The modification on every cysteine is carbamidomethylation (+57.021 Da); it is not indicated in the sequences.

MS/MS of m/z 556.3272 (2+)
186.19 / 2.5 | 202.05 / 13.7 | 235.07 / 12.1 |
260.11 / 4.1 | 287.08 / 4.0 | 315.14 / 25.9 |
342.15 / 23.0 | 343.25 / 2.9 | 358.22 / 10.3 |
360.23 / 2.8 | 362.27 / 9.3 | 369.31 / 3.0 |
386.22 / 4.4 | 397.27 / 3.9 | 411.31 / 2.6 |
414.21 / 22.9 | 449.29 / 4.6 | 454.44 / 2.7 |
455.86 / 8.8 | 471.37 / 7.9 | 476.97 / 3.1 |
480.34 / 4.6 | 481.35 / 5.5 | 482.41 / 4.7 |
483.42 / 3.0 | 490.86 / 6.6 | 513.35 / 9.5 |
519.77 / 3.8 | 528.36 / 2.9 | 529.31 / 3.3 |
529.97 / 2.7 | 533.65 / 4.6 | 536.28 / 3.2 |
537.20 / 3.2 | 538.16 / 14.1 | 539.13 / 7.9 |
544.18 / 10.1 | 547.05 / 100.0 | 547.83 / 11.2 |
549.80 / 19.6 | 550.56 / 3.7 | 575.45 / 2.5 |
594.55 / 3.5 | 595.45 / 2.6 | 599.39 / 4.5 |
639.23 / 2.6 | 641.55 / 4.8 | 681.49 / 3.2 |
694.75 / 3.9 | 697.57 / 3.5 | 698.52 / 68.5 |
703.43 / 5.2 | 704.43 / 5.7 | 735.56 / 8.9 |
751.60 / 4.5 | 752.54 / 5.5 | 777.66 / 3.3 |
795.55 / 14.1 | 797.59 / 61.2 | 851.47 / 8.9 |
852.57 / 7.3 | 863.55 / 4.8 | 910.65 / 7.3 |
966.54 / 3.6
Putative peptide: SNIVGKPVGQL
Posterior probability: 0.99
Modified residues: none; Chemical formula: C49H86N14O15; Intensity explained: 58%; Protein's organism: Bacillus subtilis; Cleavage: one end was not made by the enzyme; Stretches of unproven order: S1-N2, P7-V8, Q10-L11
Ions assigned:
* 202.05 = b(2)
* 315.14 = b(3)
* 386.22 = a(4)
* 397.27 = b(4)-NH3
* 414.21 = b(4)
* 455.86 = y(9)++
* 471.37 = b(5)
* 513.35 = y(5)
* 547.05 = p-H2O++
* 599.39 = b(6)
* 641.55 = y(6)
* 681.49 = y(7)-NH3
* 698.52 = y(7)
* 795.55 = b(8)
* 797.59 = y(8)
* 852.57 = b(9)
* 910.65 = y(9)

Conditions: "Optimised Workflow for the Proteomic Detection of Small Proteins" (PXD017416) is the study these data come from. Taxon: Bacillus subtilis subsp. subtilis str. 168. Experimental condition: strain: 168 trp+; material: cells; extract: trypsin digest; method: LTQ Orbitrap Elite, CID. The digest was prepared with trypsin. Method used for fragmentation: CID. Expect fragment mass errors of up to 0.5 m/z.